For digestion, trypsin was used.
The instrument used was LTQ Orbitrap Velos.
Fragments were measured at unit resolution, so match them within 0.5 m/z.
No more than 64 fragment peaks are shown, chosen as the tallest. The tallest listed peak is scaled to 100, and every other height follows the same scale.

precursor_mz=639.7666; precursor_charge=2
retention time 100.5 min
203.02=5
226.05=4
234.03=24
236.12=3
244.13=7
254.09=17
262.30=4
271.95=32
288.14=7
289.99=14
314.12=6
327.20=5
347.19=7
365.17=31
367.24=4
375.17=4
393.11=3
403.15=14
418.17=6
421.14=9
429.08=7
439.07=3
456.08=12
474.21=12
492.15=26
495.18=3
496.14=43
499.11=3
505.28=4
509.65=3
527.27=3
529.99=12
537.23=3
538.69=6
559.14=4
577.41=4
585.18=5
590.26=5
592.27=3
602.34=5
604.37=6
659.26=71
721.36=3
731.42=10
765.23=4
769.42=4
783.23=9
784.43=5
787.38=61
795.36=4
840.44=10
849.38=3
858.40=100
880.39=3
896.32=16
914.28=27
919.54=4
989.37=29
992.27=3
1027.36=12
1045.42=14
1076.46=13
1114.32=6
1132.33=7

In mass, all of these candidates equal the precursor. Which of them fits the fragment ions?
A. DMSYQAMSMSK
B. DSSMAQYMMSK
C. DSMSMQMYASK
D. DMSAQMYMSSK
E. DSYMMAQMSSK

It's B: DSSMAQYMMSK.

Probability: 99%
Assignments: [(858.40, "y7+"), (659.26, "y5+"), (787.38, "y6+"), (496.14, "y4+"), (271.95, "b3-H2O+"), (365.17, "y3+"), (989.37, "y8+"), (914.28, "b8+"), (492.15, "b5+"), (234.03, "y2+"), (896.32, "b8-H2O+"), (1045.42, "b9+"), (403.15, "b4-H2O+"), (289.99, "b3+"), (1076.46, "y9+"), (474.21, "b5-H2O+"), (1027.36, "b9-H2O+"), (840.44, "y7-H2O+"), (421.14, "b4+"), (783.23, "b7+"), (1132.33, "b10+"), (347.19, "y3-H2O+"), (1114.32, "b10-H2O+"), (538.69, "y9++"), (203.02, "b2+"), (784.43, "b7+ isotope"), (602.34, "b6-H2O+"), (765.23, "b7-H2O+"), (495.18, "y8++"), (393.11, "a4+")]